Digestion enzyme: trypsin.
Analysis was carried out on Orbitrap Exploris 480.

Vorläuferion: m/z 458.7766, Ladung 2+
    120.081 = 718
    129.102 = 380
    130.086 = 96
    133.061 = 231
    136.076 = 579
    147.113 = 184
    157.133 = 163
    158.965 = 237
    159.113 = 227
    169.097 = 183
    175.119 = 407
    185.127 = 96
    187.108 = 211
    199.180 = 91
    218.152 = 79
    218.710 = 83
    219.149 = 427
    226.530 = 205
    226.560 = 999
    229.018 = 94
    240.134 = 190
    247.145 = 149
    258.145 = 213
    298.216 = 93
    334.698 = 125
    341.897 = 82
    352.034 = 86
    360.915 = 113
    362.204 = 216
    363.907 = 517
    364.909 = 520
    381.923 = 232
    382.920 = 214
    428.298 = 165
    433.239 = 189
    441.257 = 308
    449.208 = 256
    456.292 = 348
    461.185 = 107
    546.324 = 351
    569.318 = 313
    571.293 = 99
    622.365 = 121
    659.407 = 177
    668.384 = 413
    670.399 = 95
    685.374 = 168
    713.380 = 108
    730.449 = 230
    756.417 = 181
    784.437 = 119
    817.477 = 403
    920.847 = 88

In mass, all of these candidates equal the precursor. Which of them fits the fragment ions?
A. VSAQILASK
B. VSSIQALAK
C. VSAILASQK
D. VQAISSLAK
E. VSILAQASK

C, sequence VSAILASQK. Compare the matched b and y ions: 6 for A, 5 for B, 9 for C, 3 for D and 5 for E.

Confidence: 99%
Annotated peaks: 147.11 (y1), 362.20 (y3), 433.24 (y4), 546.32 (y5), 659.41 (y6), 730.45 (y7), 817.48 (y8), 187.11 (b2), 258.15 (b3), 129.10 (y1-H2O), 130.09 (y1-NH3), 169.10 (b2-H2O), 240.13 (b3-H2O), 159.11 (a2)